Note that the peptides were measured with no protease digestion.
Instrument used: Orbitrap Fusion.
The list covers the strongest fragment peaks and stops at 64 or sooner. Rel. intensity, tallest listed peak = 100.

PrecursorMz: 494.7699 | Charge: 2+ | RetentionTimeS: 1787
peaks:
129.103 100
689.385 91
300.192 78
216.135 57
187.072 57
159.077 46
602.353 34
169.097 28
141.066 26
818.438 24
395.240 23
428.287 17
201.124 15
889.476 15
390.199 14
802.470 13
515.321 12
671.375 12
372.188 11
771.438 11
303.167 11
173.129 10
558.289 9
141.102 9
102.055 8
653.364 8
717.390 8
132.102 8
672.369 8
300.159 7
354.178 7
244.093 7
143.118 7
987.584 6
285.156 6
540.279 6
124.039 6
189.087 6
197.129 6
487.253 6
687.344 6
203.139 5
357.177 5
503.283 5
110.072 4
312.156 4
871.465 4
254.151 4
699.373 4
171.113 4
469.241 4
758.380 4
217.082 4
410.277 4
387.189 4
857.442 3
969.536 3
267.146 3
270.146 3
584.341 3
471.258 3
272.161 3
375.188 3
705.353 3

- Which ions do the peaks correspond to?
  y7: 689.39
y3: 300.19
internal SK: 216.14
b2: 187.07
a2: 159.08
y6: 602.35
internal PA: 169.10
y4: 428.29
internal IS: 201.12
internal SSSK: 390.20
y8: 802.47
y5: 515.32
y7-H2O: 671.38
internal SSK: 303.17
internal IS-CO: 173.13
internal PA-CO: 141.10
immonium E: 102.06
y1: 132.10
b3: 300.16
internal SSK-H2O: 285.16
y2: 203.14
y4-H2O: 410.28
b4: 387.19
b9: 857.44
y6-H2O: 584.34
a3: 272.16
internal ISSS: 375.19

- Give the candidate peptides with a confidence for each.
  GEISSSKPAI
Estimated probability: 99%

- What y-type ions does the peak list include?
  y1, y2, y3, y4, y5, y6, y7 and y8.